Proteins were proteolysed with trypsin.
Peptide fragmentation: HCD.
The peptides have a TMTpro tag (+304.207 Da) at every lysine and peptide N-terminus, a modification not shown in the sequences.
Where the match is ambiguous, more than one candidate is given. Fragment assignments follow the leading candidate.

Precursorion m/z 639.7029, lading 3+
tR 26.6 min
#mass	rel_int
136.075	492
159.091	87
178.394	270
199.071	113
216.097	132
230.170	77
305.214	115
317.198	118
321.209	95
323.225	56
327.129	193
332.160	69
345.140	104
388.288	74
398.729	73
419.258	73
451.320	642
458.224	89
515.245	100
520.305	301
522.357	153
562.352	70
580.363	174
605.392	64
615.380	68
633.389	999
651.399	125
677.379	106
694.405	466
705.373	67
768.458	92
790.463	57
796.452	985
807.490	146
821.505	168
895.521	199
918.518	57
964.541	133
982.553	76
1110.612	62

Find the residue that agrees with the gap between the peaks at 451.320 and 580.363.
The residue matching the gap of 129.043 is glutamate (E), residue mass 129.043.

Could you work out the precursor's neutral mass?
Taking the proton mass 1.00728 off the m/z and then multiplying by 3 gives 1916.087 Da.

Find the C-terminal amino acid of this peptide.
Lysine, symbol K.

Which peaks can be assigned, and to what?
[(136.075, "Imm-Y"), (216.097, "internal SQ"), (305.214, "tag ion"), (419.258, "b1"), (451.320, "y1"), (520.305, "b2"), (562.352, "y2-H2O"), (580.363, "y2"), (605.392, "a3"), (615.380, "b3-H2O"), (633.389, "b3"), (677.379, "y3-NH3"), (694.405, "y3"), (768.458, "a4"), (790.463, "y4-NH3"), (796.452, "b4"), (807.490, "y4"), (895.521, "b5"), (918.518, "y5-NH3"), (964.541, "b6-H2O"), (982.553, "b6"), (1110.612, "b7")]

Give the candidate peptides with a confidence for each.
NTLYVSQLNEK
ID confidence: very strong